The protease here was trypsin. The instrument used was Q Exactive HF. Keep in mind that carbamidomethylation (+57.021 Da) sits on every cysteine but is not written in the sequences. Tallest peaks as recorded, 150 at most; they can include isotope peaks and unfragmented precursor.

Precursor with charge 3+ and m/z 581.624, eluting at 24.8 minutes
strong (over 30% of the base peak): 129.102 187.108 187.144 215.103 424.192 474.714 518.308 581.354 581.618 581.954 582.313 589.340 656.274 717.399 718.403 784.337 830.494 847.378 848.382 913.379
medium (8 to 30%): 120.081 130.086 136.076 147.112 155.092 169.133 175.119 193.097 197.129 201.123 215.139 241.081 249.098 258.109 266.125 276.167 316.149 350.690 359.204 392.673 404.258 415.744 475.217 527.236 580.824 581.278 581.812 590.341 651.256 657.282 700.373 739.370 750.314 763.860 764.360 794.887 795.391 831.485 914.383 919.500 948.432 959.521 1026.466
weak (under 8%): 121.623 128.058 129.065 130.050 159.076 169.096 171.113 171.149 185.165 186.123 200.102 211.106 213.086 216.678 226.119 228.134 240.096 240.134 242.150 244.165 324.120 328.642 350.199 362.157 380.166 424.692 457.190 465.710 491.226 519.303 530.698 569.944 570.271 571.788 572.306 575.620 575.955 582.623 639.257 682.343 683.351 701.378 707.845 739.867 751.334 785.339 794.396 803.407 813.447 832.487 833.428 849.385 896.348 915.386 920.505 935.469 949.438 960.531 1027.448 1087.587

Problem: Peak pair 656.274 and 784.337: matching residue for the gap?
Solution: The residue matching the gap of 128.063 is glutamine (Q), residue mass 128.059.

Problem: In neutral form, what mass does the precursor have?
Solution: 1741.850 Da, from (m/z − 1.00728) × 3.

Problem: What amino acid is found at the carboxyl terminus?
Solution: That is arginine (R).

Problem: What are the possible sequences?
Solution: HQNFEQELQANKTR
Estimated probability: 0.99

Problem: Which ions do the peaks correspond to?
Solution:
175.119: y1
276.167: y2
404.258: y3
518.308: y4
589.340: y5
717.399: y6
359.204: y6^2+
830.494: y7
415.744: y7^2+
959.521: y8
1087.587: y9
682.343: y11^2+
739.370: y12^2+
803.407: y13^2+
266.125: b2
380.166: b3
527.236: b4
656.274: b5
328.642: b5^2+
784.337: b6
392.673: b6^2+
913.379: b7
457.190: b7^2+
1026.466: b8
572.306: y5-NH3
700.373: y6-NH3
350.199: y6-H2O^2+
350.690: y6-NH3^2+
813.447: y7-NH3
794.396: y13-H2O^2+
794.887: y13-NH3^2+
249.098: b2-NH3
362.157: b3-H2O
639.257: b5-NH3
896.348: b7-NH3
575.620: p-H2O^3+
200.102: QA internal
240.096: EQ-H2O internal
242.150: LQ internal
258.109: EQ internal
120.081: immonium F
575.955: p-H2O^3+ M+1
590.341: y5 M+1
657.282: b5 M+1
701.378: y6-NH3 M+1
718.403: y6 M+1
739.867: y12^2+ M+1
785.339: b6 M+1
795.391: y13-NH3^2+ M+1
914.383: b7 M+1
915.386: b7 M+2
960.531: y8 M+1
Probably mixed in: DVTPVCSCPK, 2+, precursor 581.77. Ions: y1 147.112, b2 215.103, y2 244.165, b3 316.149, y4 491.226, y5 651.256, y7 847.378, y8 948.432